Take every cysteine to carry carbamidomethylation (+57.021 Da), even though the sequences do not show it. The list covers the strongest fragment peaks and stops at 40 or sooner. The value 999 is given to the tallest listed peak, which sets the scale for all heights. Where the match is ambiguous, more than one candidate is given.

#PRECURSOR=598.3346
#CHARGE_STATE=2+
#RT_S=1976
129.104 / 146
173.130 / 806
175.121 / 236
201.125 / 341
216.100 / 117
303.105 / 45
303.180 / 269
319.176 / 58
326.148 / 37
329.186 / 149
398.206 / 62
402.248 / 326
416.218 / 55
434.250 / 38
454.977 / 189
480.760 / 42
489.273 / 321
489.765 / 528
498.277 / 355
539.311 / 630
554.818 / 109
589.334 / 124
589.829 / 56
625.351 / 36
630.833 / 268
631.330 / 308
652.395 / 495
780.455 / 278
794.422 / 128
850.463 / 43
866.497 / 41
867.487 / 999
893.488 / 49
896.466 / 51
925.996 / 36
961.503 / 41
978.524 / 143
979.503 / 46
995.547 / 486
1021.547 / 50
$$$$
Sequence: SLQSQIHVQR
Probability correct: 99%
Modified residues: none; Formula: C50H86N18O16; Theoretical neutral mass: 1194.6469 Da; Precursor error: +6.5 ppm; Explained intensity: 84%; From protein: Fc receptor-like protein 2 (FCRL2, Q96LA5); Position in protein: 190-199; Precursor neutral mass: 1194.655 Da
What each peak is:
y7	867.487
a2	173.130
y4	539.311
y8-NH3^2	489.765
y5	652.395
y8	995.547
y8^2	498.277
b2	201.125
y3	402.248
y8-H2O^2	489.273
y6	780.455
y2	303.180
y1	175.121
b3	329.186
y8-NH3	978.524
b7	794.422
precursor-H2O^2	589.334
int. QS	216.100
y9^2	554.818
b4-H2O	398.206
b4	416.218
b9	1021.547
b8	893.488
y7-NH3	850.463
y7^2	434.250

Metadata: The biological source of the sample is Homo sapiens. Acquired with HCD fragmentation.